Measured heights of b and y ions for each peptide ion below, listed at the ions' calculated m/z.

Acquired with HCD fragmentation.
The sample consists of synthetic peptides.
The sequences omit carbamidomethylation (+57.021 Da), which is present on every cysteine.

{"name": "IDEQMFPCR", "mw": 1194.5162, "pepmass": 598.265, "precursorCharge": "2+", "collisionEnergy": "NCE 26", "peaks": [[175.119, 70, "y(1)"], [229.118, 260, "b(2)"], [335.150, 40, "y(2)"], [358.161, 130, "b(3)"], [419.689, 20, "y(6)(2+)"], [432.202, 1000, "y(3)"], [484.210, 40, "y(7)(2+)"], [486.219, 110, "b(4)"], [579.271, 690, "y(4)"], [617.260, 100, "b(5)"], [710.311, 610, "y(5)"], [764.328, 70, "b(6)"], [838.370, 290, "y(6)"], [967.412, 240, "y(7)"], [1082.439, 290, "y(8)"]]}

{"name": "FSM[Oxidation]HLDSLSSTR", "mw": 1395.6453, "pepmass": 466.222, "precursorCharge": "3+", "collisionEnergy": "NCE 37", "peaks": [[175.119, 280, "y(1)"], [235.108, 30, "b(2)"], [260.105, 10, "b(4)(2+)"], [276.167, 90, "y(2)"], [363.199, 270, "y(3)"], [374.160, 30, "b(6)(2+)"], [382.143, 20, "b(3)"], [450.231, 1000, "y(4)"], [508.262, 170, "y(9)(2+)"], [519.202, 90, "b(4)"], [563.315, 130, "y(5)"], [625.296, 10, "y(11)(2+)"], [632.286, 40, "b(5)"], [650.347, 330, "y(6)"], [765.374, 430, "y(7)"], [834.345, 50, "b(7)"], [878.458, 280, "y(8)"], [1015.517, 80, "y(9)"]]}

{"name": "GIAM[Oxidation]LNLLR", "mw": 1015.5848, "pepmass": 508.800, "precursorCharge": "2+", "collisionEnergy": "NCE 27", "peaks": [[171.113, 480, "b(2)"], [175.119, 170, "y(1)"], [242.150, 270, "b(3)"], [288.203, 160, "y(2)"], [388.228, 190, "y(6)(2+)"], [389.185, 130, "b(4)"], [401.287, 130, "y(3)"], [423.747, 890, "y(7)(2+)"], [480.289, 50, "y(8)(2+)"], [502.269, 40, "b(5)"], [515.330, 520, "y(4)"], [628.414, 890, "y(5)"], [775.449, 480, "y(6)"], [846.487, 1000, "y(7)"]]}

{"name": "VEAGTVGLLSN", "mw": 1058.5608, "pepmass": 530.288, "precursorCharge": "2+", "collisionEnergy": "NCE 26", "peaks": [[133.061, 770, "y(1)"], [220.093, 1000, "y(2)"], [229.118, 250, "b(2)"], [333.177, 220, "y(3)"], [503.282, 90, "y(5)"], [614.314, 100, "b(7)"], [727.398, 190, "b(8)"], [831.457, 90, "y(9)"], [840.483, 100, "b(9)"], [927.515, 90, "b(10)"]]}